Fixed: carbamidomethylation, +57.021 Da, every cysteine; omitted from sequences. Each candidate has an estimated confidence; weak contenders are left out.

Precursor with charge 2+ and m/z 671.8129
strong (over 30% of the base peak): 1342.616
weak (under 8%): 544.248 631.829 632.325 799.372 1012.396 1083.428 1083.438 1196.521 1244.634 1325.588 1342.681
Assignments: 799.372 [y6], 544.248 [b5], 1012.396 [b8], 1083.428 [b9], 1196.521 [b10], 1342.616 [precursor]
Proposed peptide: RGDSQPY(+79.97)QALK - 90%
Modifications: phosphorylation on Y7; Formula: C54H88N17O21P; Monoisotopic mass: 1341.6078 Da; Precursor error: +2.5 ppm; Share of listed intensity explained: 91%; Cleavages seen: 4 of 10; From protein: WW domain-containing adapter protein with coiled-coil (WAC, Q9BTA9); Location: 19-29; Protein's organism: Homo sapiens; Measured neutral mass: 1341.611 Da

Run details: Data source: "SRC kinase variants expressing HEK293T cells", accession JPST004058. Sample species: Homo sapiens. Sample details: strain: HEK293T; material: cell lysate; extract: TiO2 phosphopeptide enrichment. The sample was digested using trypsin.